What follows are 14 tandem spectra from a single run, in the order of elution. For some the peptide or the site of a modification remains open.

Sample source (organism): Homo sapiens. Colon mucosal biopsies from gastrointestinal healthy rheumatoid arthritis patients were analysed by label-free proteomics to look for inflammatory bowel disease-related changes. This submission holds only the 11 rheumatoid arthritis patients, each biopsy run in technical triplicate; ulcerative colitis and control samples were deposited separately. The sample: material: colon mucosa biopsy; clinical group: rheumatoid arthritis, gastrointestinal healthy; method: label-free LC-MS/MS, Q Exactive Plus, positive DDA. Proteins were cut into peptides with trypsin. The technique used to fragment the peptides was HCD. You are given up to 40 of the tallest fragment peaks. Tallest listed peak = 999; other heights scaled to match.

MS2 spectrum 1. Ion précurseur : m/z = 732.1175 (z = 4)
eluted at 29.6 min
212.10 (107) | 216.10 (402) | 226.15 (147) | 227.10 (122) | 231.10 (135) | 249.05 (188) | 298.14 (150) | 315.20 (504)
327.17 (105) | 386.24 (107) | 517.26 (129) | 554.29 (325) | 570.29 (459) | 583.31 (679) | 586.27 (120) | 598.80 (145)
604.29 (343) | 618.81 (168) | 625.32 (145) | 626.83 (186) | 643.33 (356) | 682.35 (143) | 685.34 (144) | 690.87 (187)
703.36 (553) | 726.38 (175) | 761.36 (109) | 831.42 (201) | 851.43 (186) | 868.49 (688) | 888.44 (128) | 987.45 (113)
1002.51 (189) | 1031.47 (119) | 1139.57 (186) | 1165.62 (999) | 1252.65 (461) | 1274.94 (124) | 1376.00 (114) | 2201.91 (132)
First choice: KTESASVQGRN[Deamidated]TDVAQSPEAPKQEAPAK (55%) / KTESASVQGR[Deamidated]NTDVAQSPEAPKQEAPAK (25%) / KTESASVQGRNTDVAQSPEAPKQEAPAK as its M+1 isotope (5%)
Peak labels (best match): 315.20: y3; 386.24: y4; 643.33: y6; 868.49: y8; 1165.62: y11; 583.31: y11(2+); 1252.65: y12; 626.83: y12(2+); 690.87: y13(2+); 726.38: y14(2+); 517.26: b5; 604.29: b6; 703.36: b7; 831.42: b8; 888.44: b9; 625.32: y6-18; 682.35: y13-17(2+); 586.27: b6-18; 685.34: b7-18; 216.10: int(QS); 226.15: int(PK); 227.10: int(PE); 231.10: int(TE); 298.14: int(PEA); 554.29: int(PKQEA)

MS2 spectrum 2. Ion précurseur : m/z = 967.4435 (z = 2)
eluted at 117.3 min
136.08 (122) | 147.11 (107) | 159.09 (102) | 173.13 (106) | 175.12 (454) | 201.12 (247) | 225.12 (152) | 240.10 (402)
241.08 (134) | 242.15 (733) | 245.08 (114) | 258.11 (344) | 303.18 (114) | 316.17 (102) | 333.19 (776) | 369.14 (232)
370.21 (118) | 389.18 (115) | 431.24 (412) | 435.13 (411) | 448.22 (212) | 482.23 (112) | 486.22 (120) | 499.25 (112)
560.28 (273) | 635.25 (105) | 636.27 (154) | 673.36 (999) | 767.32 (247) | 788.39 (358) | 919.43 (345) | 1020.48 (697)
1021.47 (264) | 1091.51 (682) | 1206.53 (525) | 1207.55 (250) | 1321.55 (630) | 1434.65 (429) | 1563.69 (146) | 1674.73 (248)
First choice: LQQELDDATMDLEQQR as its M+1 isotope (90%)
Theoretical neutral mass: 1931.8895 Da
Peak labels: 175.12: y1; 303.18: y2; 431.24: y3; 560.28: y4; 673.36: y5; 788.39: y6; 919.43: y7; 1020.48: y8; 1091.51: y9; 1206.53: y10; 1321.55: y11; 1434.65: y12; 1563.69: y13; 242.15: b2; 370.21: b3; 499.25: b4; 1674.73: y14-17; 225.12: b2-17; 482.23: b4-17; 240.10: int(QE-18); 258.11: int(QE); 486.22: int(QELD)

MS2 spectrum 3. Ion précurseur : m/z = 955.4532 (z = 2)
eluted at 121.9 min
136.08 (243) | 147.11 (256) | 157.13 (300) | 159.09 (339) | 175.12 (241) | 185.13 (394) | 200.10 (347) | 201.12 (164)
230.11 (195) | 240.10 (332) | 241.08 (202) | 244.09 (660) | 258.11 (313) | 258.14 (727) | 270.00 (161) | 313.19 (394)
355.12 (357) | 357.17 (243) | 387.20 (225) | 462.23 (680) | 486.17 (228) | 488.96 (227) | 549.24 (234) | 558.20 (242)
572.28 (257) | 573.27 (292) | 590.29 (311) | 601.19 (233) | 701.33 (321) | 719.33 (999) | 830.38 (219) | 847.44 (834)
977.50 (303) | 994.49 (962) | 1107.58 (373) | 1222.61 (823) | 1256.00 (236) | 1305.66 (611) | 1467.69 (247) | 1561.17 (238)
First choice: LAQENMDLFKEQWEK as its M+1 isotope (80%) / LAQ[Deamidated]ENMDLFKEQWEK (5%)
Either deamidation, or the instrument picked a heavier isotope.
Peak labels (best match): 147.11: y1; 462.23: y3; 590.29: y4; 719.33: y5; 994.49: y7; 1107.58: y8; 1222.61: y9; 1467.69: y11; 185.13: b2; 313.19: b3; 258.14: y2-18; 572.28: y4-18; 573.27: y4-17; 701.33: y5-18; 157.13: a2; 200.10: int(AQ); 230.11: int(QE-28); 240.10: int(QE-18); 244.09: int(EN); 258.11: int(QE); 159.09: immonium W

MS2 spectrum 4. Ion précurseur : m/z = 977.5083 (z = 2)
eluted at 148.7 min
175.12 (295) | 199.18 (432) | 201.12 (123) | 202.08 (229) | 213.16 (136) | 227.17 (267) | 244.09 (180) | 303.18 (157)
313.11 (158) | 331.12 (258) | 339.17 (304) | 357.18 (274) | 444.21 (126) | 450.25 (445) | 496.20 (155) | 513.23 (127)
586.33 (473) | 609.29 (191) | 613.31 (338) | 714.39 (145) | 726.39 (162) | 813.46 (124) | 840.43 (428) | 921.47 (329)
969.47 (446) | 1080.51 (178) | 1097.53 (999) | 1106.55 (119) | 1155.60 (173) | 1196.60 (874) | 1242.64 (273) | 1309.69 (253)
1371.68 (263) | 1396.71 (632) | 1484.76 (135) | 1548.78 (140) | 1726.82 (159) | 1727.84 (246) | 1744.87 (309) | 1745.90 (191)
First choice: ILSNESLVQENLYFQR as its M+1 isotope (90%)
Theoretical neutral mass: 1952.0003 Da
Peak labels: 175.12: y1; 303.18: y2; 450.25: y3; 613.31: y4; 726.39: y5; 840.43: y6; 969.47: y7; 1097.53: y8; 1196.60: y9; 1309.69: y10; 1396.71: y11; 1726.82: y14; 227.17: b2; 1080.51: y8-17; 199.18: a2; 201.12: int(LS); 202.08: int(SN); 213.16: int(LV); 244.09: int(NE); 313.11: int(SNE-18); 331.12: int(SNE); 339.17: int(VQE-18); 357.18: int(VQE); 444.21: int(LSNE)

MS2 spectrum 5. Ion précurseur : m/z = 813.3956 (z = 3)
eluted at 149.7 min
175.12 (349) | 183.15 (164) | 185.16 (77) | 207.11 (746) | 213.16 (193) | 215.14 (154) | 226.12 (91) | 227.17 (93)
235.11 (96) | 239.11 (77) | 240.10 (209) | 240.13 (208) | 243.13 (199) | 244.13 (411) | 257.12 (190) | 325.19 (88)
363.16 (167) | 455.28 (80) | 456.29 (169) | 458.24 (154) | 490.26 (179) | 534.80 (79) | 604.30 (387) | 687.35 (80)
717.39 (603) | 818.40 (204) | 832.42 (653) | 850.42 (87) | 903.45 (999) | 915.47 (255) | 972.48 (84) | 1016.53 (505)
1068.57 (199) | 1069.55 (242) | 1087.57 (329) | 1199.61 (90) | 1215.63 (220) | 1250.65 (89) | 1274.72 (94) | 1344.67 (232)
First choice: SFQQLTMEKEQALADLNSVER as its M+1 isotope (50%) / SFQQ[Deamidated]LTMEKEQALADLNSVER (35%)
Either deamidation, or the instrument picked a heavier isotope.
Peak labels (best match): 175.12: y1; 490.26: y4; 717.39: y6; 832.42: y7; 903.45: y8; 1016.53: y9; 1087.57: y10; 1215.63: y11; 1344.67: y12; 235.11: b2; 363.16: b3; 604.30: b5; 1069.55: y10-18; 687.35: b6-18; 207.11: a2; 215.14: int(LT); 257.12: int(QQ)

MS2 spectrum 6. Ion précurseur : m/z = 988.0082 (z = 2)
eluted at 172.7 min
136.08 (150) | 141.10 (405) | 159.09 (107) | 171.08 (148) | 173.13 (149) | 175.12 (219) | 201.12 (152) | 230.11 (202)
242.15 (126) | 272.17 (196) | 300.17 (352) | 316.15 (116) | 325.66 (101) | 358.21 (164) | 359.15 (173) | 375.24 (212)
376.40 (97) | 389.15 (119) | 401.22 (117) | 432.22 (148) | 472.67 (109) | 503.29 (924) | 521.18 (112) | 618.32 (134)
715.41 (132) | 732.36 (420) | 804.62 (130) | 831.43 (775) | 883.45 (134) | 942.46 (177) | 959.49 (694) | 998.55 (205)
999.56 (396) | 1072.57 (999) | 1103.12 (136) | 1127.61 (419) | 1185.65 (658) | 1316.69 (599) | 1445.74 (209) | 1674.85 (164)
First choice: IWTQEMLLQVNDQSLR as its M+1 isotope (90%)
Theoretical neutral mass: 1973.0040 Da
Peak labels: 175.12: y1; 375.24: y3; 503.29: y4; 618.32: y5; 732.36: y6; 831.43: y7; 959.49: y8; 1072.57: y9; 1185.65: y10; 1316.69: y11; 1445.74: y12; 1674.85: y14; 300.17: b2; 401.22: b3; 358.21: y3-17; 942.46: y8-17; 272.17: a2; 173.13: int(SL-28); 201.12: int(SL); 230.11: int(TQ); 242.15: int(LQ); 359.15: int(TQE); 159.09: immonium W

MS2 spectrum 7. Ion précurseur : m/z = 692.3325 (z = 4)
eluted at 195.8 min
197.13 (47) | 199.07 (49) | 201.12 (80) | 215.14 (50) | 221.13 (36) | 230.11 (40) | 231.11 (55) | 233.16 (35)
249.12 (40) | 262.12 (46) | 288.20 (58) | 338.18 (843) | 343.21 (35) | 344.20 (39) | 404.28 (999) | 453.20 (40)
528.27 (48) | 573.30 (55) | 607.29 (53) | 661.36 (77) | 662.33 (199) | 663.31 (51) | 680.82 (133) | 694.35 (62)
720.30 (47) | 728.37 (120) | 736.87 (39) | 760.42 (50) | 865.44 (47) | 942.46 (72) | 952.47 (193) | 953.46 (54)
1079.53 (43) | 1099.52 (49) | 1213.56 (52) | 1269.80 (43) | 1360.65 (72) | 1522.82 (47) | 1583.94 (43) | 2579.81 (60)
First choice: FTLTQSEADADILFNFSHFKDYR as its M+1 isotope (90%)
Theoretical neutral mass: 2764.3133 Da
Peak labels: 338.18: y2; 453.20: y3; 728.37: y5; 865.44: y6; 952.47: y7; 1099.52: y8; 1213.56: y9; 607.29: y9(2+); 1360.65: y10; 680.82: y10(2+); 249.12: b2; 231.11: b2-18; 344.20: b3-18; 573.30: b5-18; 221.13: a2; 197.13: int(TL-18); 215.14: int(TL); 230.11: int(TQ); 262.12: int(FN)

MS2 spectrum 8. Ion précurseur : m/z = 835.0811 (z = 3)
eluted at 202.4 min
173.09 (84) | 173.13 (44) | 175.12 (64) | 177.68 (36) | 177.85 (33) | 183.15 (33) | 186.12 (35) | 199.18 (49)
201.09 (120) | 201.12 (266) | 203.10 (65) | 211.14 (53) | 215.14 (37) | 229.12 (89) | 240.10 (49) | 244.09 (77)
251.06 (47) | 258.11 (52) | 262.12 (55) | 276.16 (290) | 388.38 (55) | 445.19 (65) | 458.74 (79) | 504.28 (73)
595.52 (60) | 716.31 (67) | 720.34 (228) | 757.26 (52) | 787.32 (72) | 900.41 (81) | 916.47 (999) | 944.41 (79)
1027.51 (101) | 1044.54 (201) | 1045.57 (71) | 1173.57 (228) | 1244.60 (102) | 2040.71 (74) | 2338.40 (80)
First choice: EVNENFAIDLIAEQPVSEVETR as its M+1 isotope (35%) / EVNEN[Deamidated]FAIDLIAEQPVSEVETR (30%) / EVN[Deamidated]ENFAIDLIAEQPVSEVETR (25%)
Peak labels (best match): 175.12: y1; 276.16: y2; 504.28: y4; 720.34: y6; 916.47: y8; 458.74: y8(2+); 1044.54: y9; 1173.57: y10; 1244.60: y11; 229.12: b2; 1027.51: y9-17; 787.32: b7-17; 900.41: b8-17; 201.12: a2; 173.09: int(AE-28); 201.09: int(AE); 240.10: int(EQ-18); 244.09: int(NE); 258.11: int(EQ); 262.12: int(NF)

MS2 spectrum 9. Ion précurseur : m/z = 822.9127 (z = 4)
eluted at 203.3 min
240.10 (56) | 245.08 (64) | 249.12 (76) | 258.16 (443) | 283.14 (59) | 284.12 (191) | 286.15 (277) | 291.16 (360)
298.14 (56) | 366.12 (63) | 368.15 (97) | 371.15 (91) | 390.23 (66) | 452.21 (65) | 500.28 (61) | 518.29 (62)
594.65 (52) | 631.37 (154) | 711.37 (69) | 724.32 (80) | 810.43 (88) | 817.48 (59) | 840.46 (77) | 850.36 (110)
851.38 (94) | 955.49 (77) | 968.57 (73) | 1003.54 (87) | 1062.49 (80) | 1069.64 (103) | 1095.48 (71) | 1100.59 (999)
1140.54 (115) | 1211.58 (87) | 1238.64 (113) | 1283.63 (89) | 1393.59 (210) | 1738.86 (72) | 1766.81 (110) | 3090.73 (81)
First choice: VWSDYVGGRNGDLEEIFLHPGESVIQVSGK as its M+1 isotope (80%) / VWSDYVGGRN[Deamidated]GDLEEIFLHPGESVIQVSGK (10%)
Either deamidation, or the instrument picked a heavier isotope.
Peak labels (best match): 291.16: y3; 390.23: y4; 518.29: y5; 631.37: y6; 1003.54: y10; 1100.59: y11; 286.15: b2; 500.28: y5-18; 258.16: a2; 284.12: int(PGE); 371.15: int(PGES)

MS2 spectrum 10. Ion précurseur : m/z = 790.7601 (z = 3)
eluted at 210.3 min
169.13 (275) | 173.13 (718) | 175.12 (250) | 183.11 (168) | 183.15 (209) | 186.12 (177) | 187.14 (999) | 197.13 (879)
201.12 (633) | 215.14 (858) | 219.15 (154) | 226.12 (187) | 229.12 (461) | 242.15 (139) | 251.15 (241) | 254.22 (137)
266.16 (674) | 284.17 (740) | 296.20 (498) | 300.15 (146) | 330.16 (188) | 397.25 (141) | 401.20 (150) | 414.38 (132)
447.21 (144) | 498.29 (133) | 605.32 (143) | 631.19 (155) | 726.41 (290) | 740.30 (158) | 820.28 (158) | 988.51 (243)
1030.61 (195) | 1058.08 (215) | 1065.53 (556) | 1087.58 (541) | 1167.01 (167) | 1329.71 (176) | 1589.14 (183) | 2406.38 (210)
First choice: LTVEADLQGLNKVFDDLTLHK as its M+1 isotope (90%)
Theoretical neutral mass: 2368.2638 Da
Peak labels: 284.17: y2; 397.25: y3; 726.41: y6; 988.51: y8; 1087.58: y9; 1329.71: y11; 215.14: b2; 266.16: y2-18; 197.13: b2-18; 296.20: b3-18; 187.14: a2; 173.13: int(TV-28); 183.11: int(TV-18); 201.12: int(TV); 229.12: int(VE); 242.15: int(LQ); 251.15: int(LH); 300.15: int(VEA); 330.16: int(TVE); 401.20: int(TVEA)

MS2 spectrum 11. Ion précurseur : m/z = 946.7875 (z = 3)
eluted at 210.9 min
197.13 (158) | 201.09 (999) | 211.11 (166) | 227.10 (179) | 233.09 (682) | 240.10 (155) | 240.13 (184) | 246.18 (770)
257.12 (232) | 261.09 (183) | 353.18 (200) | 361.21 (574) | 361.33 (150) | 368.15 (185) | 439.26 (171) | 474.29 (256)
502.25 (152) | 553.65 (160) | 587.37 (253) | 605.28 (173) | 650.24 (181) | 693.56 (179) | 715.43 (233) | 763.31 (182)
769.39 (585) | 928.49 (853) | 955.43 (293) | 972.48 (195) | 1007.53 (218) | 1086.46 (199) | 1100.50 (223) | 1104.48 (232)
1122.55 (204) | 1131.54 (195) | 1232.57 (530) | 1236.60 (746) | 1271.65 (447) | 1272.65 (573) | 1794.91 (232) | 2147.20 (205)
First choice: EMAEIRDQMQQQLNDYEQLLDVK as its M+1 isotope (90%)
Theoretical neutral mass: 2836.3371 Da
Peak labels: 246.18: y2; 361.21: y3; 474.29: y4; 587.37: y5; 715.43: y6; 1007.53: y8; 1122.55: y9; 1236.60: y10; 261.09: b2; 1104.48: b9; 955.43: b8-18; 1086.46: b9-18; 233.09: a2

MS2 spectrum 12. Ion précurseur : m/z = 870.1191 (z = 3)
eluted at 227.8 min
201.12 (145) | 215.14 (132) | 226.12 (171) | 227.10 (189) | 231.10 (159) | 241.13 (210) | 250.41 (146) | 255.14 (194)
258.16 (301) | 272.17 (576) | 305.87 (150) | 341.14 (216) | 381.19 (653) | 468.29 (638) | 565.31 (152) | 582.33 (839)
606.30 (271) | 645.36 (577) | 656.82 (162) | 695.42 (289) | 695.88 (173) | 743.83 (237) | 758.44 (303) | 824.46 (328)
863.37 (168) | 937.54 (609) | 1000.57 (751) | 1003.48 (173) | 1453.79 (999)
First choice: ALPPWPQFNQAEQYLEINPVPR as its M+1 isotope (90%)
Theoretical neutral mass: 2606.3282 Da
Peak labels: 272.17: y2; 468.29: y4; 582.33: y5; 695.42: y6; 824.46: y7; 937.54: y8; 565.31: b5; 255.14: y2-17; 381.19: int(PPW); 606.30: int(PPWPQ)

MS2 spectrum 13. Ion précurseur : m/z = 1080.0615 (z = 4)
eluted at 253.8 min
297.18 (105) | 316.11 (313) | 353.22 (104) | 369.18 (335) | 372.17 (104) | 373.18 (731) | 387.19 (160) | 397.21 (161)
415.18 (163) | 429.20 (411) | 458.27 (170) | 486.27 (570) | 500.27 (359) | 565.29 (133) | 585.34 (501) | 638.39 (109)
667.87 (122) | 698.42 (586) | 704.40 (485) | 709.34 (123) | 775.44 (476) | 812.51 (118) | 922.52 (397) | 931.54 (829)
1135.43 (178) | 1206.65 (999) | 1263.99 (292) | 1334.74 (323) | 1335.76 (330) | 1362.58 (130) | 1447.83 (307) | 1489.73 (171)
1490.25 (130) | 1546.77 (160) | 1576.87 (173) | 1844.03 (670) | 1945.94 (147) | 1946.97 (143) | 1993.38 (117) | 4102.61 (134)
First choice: IEEGVPQFLVLISSGKSDDEVDDPAVELKQFGVAPFTIAR as its M+1 isotope (90%)
Theoretical neutral mass: 4315.2264 Da
Peak labels: 704.40: y6; 775.44: y7; 931.54: y9; 1206.65: y11; 1334.74: y12; 667.87: y12(2+); 1447.83: y13; 1576.87: y14; 1844.03: y17; 922.52: y17(2+); 1489.73: y28(2+); 372.17: b3; 429.20: b4; 1546.77: b29-18(2+); 316.11: int(EEG); 373.18: int(PQF); 397.21: int(PAVE); 415.18: int(EEGV); 486.27: int(PQFL); 585.34: int(PQFLV); 698.42: int(PQFLVL)

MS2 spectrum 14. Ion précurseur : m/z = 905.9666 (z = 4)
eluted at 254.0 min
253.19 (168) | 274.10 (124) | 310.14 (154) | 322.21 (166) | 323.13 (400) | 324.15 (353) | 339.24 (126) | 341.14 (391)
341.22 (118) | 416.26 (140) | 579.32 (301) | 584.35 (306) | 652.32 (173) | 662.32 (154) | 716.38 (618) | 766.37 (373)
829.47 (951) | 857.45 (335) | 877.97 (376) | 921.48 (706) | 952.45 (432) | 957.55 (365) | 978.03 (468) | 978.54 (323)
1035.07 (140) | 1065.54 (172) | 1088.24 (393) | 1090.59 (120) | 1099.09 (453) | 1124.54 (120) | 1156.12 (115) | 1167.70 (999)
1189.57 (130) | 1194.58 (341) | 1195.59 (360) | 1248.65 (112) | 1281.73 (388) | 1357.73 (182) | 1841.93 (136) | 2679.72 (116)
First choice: ETQPPETVQNWIELLSGETWNPLKLHYQLR as its M+1 isotope (80%) / ETQPPETVQN[Deamidated]WIELLSGETWNPLKLHYQLR (5%)
Either deamidation, or the instrument picked a heavier isotope.
Peak labels (best match): 416.26: y3; 579.32: y4; 716.38: y5; 829.47: y6; 957.55: y7; 1167.70: y9; 584.35: y9(2+); 1281.73: y10; 877.97: y14(2+); 921.48: y15(2+); 978.03: y16(2+); 1099.09: y18(2+); 1248.65: y20(2+); 1124.54: b10; 1090.59: y18-17(2+); 341.14: b3-18; 274.10: int(SGE); 324.15: int(PPE); 339.24: int(PLK)